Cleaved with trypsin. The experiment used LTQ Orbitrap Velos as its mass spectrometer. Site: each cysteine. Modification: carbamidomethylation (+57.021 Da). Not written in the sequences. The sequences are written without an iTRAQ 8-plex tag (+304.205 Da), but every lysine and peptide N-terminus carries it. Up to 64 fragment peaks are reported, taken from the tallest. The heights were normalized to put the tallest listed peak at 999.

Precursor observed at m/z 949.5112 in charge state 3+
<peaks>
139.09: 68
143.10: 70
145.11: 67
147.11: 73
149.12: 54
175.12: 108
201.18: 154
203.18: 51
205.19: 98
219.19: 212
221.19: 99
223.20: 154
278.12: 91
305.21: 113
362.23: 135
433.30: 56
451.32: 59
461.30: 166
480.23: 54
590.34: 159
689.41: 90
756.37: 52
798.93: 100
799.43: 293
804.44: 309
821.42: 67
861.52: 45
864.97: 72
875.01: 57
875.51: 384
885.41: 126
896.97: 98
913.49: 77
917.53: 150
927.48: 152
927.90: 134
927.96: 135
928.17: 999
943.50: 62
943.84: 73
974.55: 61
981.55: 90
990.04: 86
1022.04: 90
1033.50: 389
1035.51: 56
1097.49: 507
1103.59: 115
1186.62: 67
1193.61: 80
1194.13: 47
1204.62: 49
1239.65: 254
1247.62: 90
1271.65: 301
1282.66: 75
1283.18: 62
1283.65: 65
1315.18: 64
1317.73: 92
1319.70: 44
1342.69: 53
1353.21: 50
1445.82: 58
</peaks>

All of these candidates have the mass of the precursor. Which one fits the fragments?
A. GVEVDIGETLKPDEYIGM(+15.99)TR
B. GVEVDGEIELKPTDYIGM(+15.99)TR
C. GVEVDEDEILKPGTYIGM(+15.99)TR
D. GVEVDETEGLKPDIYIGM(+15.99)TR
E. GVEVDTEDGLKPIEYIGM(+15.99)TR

It's A: GVEVDIGETLKPDEYIGM(+15.99)TR.

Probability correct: 0.99
Annotation: [(175.12, "y1"), (362.23, "b1"), (433.30, "a2"), (461.30, "b2"), (480.23, "y4"), (590.34, "b3"), (689.41, "b4"), (756.37, "y6"), (804.44, "b5"), (821.42, "y7-CH4SO"), (875.51, "b11++"), (885.41, "y7"), (917.53, "b6"), (927.96, "y13-H2O++"), (928.17, "prec-CH4SO+++"), (943.50, "prec-H2O+++"), (943.84, "prec-NH3+++"), (974.55, "b7"), (981.55, "b13++"), (990.04, "y15-CH4SO++"), (1022.04, "y15++"), (1033.50, "y9-CH4SO"), (1097.49, "y9"), (1103.59, "b8"), (1186.62, "b9-H2O"), (1193.61, "y18++"), (1204.62, "b9"), (1317.73, "b10")]